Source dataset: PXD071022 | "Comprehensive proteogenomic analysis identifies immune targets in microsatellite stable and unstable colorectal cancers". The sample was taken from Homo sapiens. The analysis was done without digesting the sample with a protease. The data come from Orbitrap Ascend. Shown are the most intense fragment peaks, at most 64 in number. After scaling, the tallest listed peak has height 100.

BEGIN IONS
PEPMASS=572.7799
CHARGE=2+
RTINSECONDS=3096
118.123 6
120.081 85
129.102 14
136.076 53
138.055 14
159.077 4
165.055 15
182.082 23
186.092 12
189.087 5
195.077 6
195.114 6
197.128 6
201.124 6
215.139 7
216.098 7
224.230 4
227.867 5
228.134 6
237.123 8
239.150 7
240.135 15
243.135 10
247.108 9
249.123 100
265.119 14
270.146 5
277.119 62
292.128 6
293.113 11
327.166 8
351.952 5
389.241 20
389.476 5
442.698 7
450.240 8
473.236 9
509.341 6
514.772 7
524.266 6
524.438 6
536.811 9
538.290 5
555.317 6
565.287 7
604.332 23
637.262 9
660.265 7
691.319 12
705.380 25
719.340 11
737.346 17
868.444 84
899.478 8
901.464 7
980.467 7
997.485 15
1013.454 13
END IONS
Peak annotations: imm(F) = 120.08, imm(Y) = 136.08, internal TS = 189.09, internal SQ = 216.10, internal YT-CO = 237.12, y2-H2O = 243.14, internal YT-H2O = 247.11, a2 = 249.12, internal YT = 265.12, b2 = 277.12, internal EY = 293.11, y3 = 389.24, internal SQKE = 473.24, y5 = 604.33, y6 = 705.38, y7 = 868.44, y8-NH3 = 980.47, y8 = 997.49, b8 = 1013.45
Peptide: FEYTSQKEI (0.99)
Precursor error: +0.4 ppm
Explained intensity: 63%
Protein match: Polypeptide N-acetylgalactosaminyltransferase 12 (GALNT12, Q8IXK2)
Location: 488-496
Taxon: Homo sapiens
Observed mass: 1143.545 Da